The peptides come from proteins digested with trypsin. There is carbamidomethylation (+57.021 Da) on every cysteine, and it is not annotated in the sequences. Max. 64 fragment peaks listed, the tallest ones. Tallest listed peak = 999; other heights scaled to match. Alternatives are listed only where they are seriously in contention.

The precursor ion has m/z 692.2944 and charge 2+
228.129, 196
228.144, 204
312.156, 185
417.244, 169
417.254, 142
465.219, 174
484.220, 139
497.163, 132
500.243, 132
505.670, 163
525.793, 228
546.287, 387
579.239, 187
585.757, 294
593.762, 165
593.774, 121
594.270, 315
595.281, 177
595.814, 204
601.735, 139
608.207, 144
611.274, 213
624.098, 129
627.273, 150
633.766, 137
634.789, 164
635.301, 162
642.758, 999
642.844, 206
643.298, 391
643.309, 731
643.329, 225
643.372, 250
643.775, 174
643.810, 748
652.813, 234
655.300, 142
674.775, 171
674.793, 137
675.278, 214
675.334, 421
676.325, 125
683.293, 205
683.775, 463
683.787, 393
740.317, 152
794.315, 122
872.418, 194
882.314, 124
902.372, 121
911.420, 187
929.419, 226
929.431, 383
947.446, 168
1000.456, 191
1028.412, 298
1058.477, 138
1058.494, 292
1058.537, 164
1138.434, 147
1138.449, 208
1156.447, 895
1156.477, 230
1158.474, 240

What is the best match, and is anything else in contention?
VQEGS(+79.97)QEEELR [99%]

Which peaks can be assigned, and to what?
y10++ 642.758 | y9 1156.447 | precursor-H3PO4++ 643.309 | precursor-NH3++ 683.775 | y5 675.334 | y4 546.287 | y8-H3PO4 929.431 | b6-H3PO4 611.274 | y9-H2O 1138.449 | precursor-H2O++ 683.293 | y7-H3PO4 872.418 | y8-H3PO4++ 465.219 | y3 417.244 | b7-H3PO4 740.317 | y9-H3PO4 1058.477 | y10-H3PO4++ 593.774

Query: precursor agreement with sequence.
Computed m/z 692.2930, giving +2.0 ppm error.

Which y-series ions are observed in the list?
y3, y4, y5, y9 and y10.

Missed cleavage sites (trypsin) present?
Count: 0.

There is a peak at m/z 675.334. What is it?
m/z 675.334 is y5: the last 5 residues (EEELR), charge 1+.